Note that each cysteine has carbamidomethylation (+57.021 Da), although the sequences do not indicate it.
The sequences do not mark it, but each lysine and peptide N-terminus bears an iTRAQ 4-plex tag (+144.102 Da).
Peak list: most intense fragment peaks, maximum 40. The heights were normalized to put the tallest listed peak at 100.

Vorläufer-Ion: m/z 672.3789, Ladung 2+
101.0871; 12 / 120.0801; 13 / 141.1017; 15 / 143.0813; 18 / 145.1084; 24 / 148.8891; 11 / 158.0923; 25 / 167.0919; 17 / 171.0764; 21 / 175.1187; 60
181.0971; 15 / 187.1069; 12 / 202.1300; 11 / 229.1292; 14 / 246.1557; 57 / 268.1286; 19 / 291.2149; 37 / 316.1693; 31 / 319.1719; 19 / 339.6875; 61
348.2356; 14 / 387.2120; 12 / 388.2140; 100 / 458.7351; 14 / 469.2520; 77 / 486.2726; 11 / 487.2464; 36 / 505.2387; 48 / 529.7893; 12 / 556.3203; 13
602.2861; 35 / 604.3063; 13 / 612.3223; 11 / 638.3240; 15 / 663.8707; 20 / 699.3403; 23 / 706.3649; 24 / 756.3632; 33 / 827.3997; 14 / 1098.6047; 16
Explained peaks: 175.1187 [y(1)], 246.1557 [y(2)], 1098.6047 [b(8)], 158.0923 [y(1)-NH3], 229.1292 [y(2)-NH3], 612.3223 [b(4)-NH3], 663.8707 [parent-NH3++], 145.1084 [cleaved tag]
First choice: RAEQLLQDAR
Assignment confidence: about even, 60%

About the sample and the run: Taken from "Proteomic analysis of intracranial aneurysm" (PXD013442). Source organism: Homo sapiens. Recorded for this sample: material: brain vessel tissue; groups in itraq mix: control and three intracranial aneurysm subgroups (pooled). For digestion, trypsin was used. Fragment spectra were generated by HCD and measured on LTQ Orbitrap.